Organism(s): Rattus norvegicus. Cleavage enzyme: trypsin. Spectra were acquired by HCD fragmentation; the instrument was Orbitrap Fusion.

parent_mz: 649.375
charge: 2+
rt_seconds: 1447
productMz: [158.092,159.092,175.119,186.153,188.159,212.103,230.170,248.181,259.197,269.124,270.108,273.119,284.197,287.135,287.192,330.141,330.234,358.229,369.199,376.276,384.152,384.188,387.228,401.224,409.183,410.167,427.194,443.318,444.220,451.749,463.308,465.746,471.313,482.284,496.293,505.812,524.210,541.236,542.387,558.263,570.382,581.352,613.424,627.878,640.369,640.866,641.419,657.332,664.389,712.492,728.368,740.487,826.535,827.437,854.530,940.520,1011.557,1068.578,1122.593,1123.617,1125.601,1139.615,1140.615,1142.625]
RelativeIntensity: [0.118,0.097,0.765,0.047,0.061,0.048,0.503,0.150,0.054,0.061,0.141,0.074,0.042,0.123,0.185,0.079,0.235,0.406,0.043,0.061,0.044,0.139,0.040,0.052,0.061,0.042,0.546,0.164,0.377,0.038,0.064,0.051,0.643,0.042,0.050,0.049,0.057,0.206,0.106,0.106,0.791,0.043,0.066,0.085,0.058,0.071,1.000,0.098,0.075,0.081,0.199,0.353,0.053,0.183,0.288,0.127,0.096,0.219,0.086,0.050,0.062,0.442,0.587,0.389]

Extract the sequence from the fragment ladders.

The neutral mass of the precursor (m/z 649.375, 2+) is 1296.735 Da.

y series, C-terminal residue first, counted from water plus a proton (19.018):
y1 175.119: +156.101 = R
y ion 444.220: +269.101 = a gap (residues unknown)
y ion 558.263: +114.043 = N
y ion 657.332: +99.069 = V
y ion 728.368: +71.036 = A
y ion 827.437: +99.069 = V
y ion 940.520: +113.083 = L/I
y ion 1011.557: +71.037 = A
Taking the last y ion from MH+ leaves 286.19 = G with the terminal +229.16

In the b series, reading runs from the N-terminus and begins at a proton (1.007):
b1 287.192: +286.185 = G with the terminal +229.16
b2 358.229: +71.037 = A
b3 471.313: +113.084 = L/I
b4 570.382: +99.069 = V
b5 641.419: +71.037 = A
b6 740.487: +99.068 = V
b7 854.530: +114.043 = N

Together the steps give [TMT6plex]-GALVAVN[269.101 Da]R, with each open stretch written as its mass. Mass does not tell L from I, so L stands for either.

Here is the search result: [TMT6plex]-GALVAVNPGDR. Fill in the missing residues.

Gap 269.101 -> PGD (269.101)
The whole peptide comes to 1296.735 Da, against 1296.735 measured.

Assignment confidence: confident
Ions assigned: y1-NH3 (158.092) | y1 (175.119) | internal NP (212.103) | whole tag (230.170) | a1 (259.197) | internal NPG (269.124) | internal PGD (270.108) | y2-NH3 (273.119) | internal ALV (284.197) | b1 (287.192) | y3-NH3 (330.141) | a2 (330.234) | b2 (358.229) | internal NPGD (384.152) | y4-NH3 (427.194) | a3 (443.318) | y4 (444.220) | b3 (471.313) | y5-NH3 (541.236) | a4 (542.387) | y5 (558.263) | b4 (570.382) | a5 (613.424) | p-H2O 2+ (640.369) | p-NH3 2+ (640.866) | b5 (641.419) | y6 (657.332) | a6 (712.492) | y7 (728.368) | b6 (740.487) | a7 (826.535) | y8 (827.437) | b7 (854.530) | y9 (940.520) | y10 (1011.557)